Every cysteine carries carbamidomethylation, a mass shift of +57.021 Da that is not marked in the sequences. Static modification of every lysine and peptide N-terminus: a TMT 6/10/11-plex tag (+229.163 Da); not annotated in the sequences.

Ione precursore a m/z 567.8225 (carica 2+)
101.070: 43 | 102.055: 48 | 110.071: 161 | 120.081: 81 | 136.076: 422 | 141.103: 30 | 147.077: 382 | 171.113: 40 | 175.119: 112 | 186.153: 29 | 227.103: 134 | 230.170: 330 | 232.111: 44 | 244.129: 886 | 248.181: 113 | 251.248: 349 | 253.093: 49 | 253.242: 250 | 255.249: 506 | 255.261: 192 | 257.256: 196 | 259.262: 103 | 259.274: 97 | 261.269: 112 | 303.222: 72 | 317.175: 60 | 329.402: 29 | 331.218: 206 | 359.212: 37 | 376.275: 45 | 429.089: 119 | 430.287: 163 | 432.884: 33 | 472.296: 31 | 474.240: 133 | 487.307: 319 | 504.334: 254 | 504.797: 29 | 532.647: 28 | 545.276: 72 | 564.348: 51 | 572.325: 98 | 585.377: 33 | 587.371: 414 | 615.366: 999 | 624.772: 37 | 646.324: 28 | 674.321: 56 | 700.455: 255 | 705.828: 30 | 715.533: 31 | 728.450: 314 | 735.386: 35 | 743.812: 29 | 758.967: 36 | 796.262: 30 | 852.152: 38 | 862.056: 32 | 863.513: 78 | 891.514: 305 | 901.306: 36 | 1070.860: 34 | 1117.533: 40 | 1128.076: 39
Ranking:
1. TVGQLYPQ [0.99]
PTMs: only the fixed ones; Molecular formula: C49[13C]4H84N11[15N]O15; Calculated mass: 1133.6284 Da; Mass error: +1.8 ppm; Cleavages seen: 7 of 7; Taxon: Cyprinodon variegatus; Neutral mass: 1133.630 Da
Marked peaks:
101.070: imm. Q
136.076: imm. Y
147.077: y1
227.103: y2-NH3
230.170: whole tag
244.129: y2
303.222: a1
331.218: b1
430.287: b2
487.307: b3
587.371: a4
615.366: b4
700.455: a5
728.450: b5
891.514: b6

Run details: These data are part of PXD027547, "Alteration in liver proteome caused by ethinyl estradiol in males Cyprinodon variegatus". Sample: Cyprinodon variegatus. Experimental condition: run type: fraction series; material: liver; sex: male; TMT mix: 5 ethinyl estradiol 100 ng/L pools and 5 solvent control (DMSO) pools; time: 7 days exposure. The proteins were cleaved with trypsin. MS instrument: LTQ Orbitrap Elite.